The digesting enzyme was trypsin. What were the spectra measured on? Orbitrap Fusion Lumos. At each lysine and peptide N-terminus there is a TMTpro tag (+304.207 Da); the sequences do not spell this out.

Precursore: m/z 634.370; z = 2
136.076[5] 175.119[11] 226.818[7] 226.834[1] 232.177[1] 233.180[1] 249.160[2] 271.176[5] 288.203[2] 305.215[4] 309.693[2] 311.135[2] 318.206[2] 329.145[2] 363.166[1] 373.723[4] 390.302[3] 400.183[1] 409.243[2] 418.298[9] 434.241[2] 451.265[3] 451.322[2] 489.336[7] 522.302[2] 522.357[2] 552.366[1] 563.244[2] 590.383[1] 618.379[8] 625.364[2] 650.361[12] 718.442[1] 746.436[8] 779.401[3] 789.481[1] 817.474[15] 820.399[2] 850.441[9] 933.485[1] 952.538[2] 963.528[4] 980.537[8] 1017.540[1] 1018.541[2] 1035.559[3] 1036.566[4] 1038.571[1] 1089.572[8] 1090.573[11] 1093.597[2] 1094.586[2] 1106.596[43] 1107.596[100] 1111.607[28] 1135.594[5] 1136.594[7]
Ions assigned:
- y1, 175.119
- y2, 288.203
- y3, 451.265
- y4, 522.302
- y5, 650.361
- y6, 779.401
- y7, 850.441
- b1, 418.298
- b2, 489.336
- b3, 618.379
- b4, 746.436
- b5, 817.474
- b6, 980.537
- y2-NH3, 271.176
- y3-NH3, 434.241
- a1, 390.302
- a3, 590.383
- a4, 718.442
- a5, 789.481
- a6, 952.538
- precursor-H2O++, 625.364
- int(AEQ-H2O), 311.135
- int(AEQ), 329.145
- int(QAY), 363.166
- int(AEQA), 400.183
- imm Y, 136.076
- cleaved tag, 305.215
Match: LAEQAYIR (confidence 0.99)
PTMs: only the fixed ones; Chemical formula: C51[13C]7H95N13[15N]2O16; Matched intensity: 34%; Observed mass: 1266.725 Da; Residues the ladder does not order: none